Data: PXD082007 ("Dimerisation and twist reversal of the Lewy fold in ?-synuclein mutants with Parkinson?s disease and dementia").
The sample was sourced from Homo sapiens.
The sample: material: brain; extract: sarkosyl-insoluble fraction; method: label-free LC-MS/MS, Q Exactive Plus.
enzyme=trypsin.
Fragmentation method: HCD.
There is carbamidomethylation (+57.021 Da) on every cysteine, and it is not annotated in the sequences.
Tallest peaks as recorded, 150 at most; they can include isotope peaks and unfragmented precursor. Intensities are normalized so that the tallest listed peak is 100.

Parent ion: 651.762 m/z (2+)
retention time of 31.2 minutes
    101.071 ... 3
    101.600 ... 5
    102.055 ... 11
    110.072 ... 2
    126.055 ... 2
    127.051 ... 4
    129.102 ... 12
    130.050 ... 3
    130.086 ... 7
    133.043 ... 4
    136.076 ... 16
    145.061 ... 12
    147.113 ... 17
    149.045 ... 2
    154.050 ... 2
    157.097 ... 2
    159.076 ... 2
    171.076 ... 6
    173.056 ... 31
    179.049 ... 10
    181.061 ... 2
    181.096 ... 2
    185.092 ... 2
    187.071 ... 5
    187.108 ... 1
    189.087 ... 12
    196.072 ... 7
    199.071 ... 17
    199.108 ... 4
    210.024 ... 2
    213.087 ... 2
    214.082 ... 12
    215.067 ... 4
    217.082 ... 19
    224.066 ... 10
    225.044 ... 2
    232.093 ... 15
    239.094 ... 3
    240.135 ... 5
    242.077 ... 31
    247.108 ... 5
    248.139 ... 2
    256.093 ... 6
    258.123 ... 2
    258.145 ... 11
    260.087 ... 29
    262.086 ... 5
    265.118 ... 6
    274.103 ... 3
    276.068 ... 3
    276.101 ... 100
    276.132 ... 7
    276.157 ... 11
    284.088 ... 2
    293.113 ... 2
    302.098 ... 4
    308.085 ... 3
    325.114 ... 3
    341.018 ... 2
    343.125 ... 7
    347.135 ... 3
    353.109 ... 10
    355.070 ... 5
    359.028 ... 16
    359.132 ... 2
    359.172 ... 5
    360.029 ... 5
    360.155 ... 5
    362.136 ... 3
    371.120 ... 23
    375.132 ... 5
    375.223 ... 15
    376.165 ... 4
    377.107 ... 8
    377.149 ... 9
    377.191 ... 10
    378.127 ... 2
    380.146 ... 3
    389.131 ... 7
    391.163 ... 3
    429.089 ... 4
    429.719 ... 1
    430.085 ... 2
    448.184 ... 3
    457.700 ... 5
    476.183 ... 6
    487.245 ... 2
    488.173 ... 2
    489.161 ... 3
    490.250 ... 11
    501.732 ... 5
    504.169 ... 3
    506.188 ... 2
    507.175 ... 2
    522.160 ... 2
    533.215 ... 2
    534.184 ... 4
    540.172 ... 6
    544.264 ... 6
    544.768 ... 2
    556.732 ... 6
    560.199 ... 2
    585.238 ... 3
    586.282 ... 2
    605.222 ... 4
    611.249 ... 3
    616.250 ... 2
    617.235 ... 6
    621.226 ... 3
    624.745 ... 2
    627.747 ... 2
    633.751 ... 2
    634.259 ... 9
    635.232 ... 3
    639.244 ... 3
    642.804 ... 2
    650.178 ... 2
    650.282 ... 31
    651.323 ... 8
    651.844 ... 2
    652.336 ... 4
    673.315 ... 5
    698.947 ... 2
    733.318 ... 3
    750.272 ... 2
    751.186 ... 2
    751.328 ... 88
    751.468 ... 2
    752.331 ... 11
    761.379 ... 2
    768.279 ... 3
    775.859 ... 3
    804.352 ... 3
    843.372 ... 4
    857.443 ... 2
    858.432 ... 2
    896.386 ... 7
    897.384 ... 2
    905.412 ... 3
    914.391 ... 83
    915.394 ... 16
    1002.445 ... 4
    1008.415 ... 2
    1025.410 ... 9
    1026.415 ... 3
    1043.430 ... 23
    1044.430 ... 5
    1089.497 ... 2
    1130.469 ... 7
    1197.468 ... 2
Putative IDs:
1) DGSEYTCDVEK | secure, 99%
Mods: only the fixed ones; Elemental formula: C52H79N13O24S; Theoretical neutral mass: 1301.5082 Da; Bond coverage: 8 of 10; Precursor neutral mass: 1301.509 Da
Marked peaks:
102.06  imm E
129.10  y1-H2O
130.09  y1-NH3
133.04  imm C(cam)
136.08  imm Y
145.06  a2
147.11  y1
173.06  b2
189.09  int SE-CO
199.07  int SE-H2O
217.08  int SE
232.09  a3
242.08  b3-H2O
247.11  int YT-H2O
256.09  int GSE-H2O
258.15  y2-H2O
260.09  b3
262.09  int TC
265.12  int YT
274.10  int GSE
276.16  y2
293.11  int EY
362.14  int SEY-H2O
371.12  b4-H2O
375.13  int CDV
375.22  y3
376.17  y6^2
380.15  int SEY
389.13  b4
457.70  y7^2
476.18  int TCDV
490.25  y4
534.18  b5-H2O
540.17  int YTCD
556.73  y9-H2O^2
585.24  y10-H2O^2
635.23  b6-H2O
733.32  y6-H2O
751.33  y6
752.33  y6 13C
896.39  y7-H2O
897.38  y7-H2O 13C
914.39  y7
915.39  y7 13C
1043.43  y8
1044.43  y8 13C
1130.47  y9